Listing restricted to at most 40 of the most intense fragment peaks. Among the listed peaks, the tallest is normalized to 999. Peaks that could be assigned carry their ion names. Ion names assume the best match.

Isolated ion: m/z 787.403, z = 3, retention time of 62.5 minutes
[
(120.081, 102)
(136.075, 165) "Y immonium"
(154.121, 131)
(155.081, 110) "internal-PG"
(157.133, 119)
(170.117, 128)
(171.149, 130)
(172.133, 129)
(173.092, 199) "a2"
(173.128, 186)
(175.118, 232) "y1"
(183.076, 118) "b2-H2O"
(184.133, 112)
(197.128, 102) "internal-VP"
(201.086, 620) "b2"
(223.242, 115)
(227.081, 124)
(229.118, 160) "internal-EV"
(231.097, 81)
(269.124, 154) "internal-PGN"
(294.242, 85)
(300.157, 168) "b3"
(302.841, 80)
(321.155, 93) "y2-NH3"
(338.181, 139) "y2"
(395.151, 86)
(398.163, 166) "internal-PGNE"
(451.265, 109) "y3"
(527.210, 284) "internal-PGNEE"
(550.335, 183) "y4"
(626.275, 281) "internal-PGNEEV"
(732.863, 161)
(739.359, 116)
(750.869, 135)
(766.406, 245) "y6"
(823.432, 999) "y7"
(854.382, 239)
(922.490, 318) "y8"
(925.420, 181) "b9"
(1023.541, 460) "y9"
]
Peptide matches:
#1 EAVPGNEEVIDAITVGSEVLYR (near certain, 99%)
Calculated mass: 2359.1907 Da
Explained intensity: 71%
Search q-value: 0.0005
Protein match: glucan 1,3-beta-glucosidase (AFUA_1G11460, Q4WSV9)
Measured neutral mass: 2359.187 Da
Order not shown by the fragments: E1-A2, P4-V9, I10-I13, S17-E18

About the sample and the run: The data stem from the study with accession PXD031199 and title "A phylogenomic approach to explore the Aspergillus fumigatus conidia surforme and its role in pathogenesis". Recorded for this sample: material: conidial surface peptides (trypsin shaving); medium: potato dextrose agar. Proteins were subjected to digestion with trypsin. The spectra were recorded on Q Exactive HF.